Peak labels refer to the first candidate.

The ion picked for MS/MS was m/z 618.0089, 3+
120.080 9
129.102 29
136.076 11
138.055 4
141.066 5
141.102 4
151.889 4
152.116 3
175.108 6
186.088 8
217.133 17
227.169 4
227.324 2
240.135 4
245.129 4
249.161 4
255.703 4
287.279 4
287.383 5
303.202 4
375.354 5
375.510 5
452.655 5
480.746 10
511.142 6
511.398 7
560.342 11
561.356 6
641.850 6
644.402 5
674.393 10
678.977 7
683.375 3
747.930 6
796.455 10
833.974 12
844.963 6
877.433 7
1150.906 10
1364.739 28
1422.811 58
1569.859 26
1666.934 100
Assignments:
175.108 → y2
303.202 → y3
644.402 → y6
1422.811 → y15
1569.859 → y16
1666.934 → y17
833.974 → y17(2+)
186.088 → b2
674.393 → y14-18(2+)
217.133 → int PF-28
245.129 → int PF
120.080 → imm F
Interpretation: ANPFGGASHAKGIVLEKVG [90%]
Modifications: none; Molecular formula: C83H134N24O24; Theoretical neutral mass: 1851.0003 Da; Intensity explained: 54%; Cleavages seen: 6 of 18; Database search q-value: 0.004; From protein: Small ribosomal subunit protein uS12 (RPS23, P62266); Position in protein: 38-56; Residues the ladder does not order: A1-N2, G5-I13, V14-E16, V18-G19

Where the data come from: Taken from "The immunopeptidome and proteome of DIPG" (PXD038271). The sample comes from Homo sapiens. Peptides analyzed as is, no protease digest.